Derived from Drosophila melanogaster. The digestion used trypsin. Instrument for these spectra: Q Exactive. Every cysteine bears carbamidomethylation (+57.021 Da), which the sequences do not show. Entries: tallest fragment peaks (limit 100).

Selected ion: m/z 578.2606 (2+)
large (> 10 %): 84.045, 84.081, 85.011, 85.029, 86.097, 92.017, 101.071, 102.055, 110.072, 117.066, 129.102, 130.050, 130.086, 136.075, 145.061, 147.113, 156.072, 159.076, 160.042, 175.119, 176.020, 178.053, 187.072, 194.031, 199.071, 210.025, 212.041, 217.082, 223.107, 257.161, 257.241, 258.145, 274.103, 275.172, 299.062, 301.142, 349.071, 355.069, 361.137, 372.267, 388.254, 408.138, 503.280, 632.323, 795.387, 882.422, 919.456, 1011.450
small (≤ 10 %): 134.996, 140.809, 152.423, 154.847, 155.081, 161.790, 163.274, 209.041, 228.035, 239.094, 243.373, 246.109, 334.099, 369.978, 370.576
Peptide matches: {"SGESYEDLQK": "99%"}
Mods: none | Elemental formula: C48H74N12O21 | Calculated mass: 1154.5091 Da | Mass error: -2.2 ppm | Share of listed intensity explained: 61% | Cleavages seen: 8 of 9 | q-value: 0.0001 | Precursor neutral mass: 1154.507 Da | Order not fixed by the main ion series: S1-G2
Interpreted peaks: 84.045 [imm(E-H2O)], 84.081 [imm(K-NH3)], 86.097 [imm(L/I)], 101.071 [imm(Q)], 102.055 [imm(E)], 117.066 [a2], 129.102 [y1-H2O], 130.086 [y1-NH3], 136.075 [imm(Y)], 145.061 [b2], 147.113 [y1], 159.076 [internal-GE-CO], 187.072 [internal-GE], 199.071 [internal-ES-H2O], 217.082 [internal-ES], 246.109 [a3], 257.161 [y2-H2O], 258.145 [y2-NH3], 274.103 [b3], 275.172 [y2], 361.137 [b4], 388.254 [y3], 408.138 [internal-YED], 503.280 [y4], 632.323 [y5], 795.387 [y6], 882.422 [y7], 1011.450 [y8]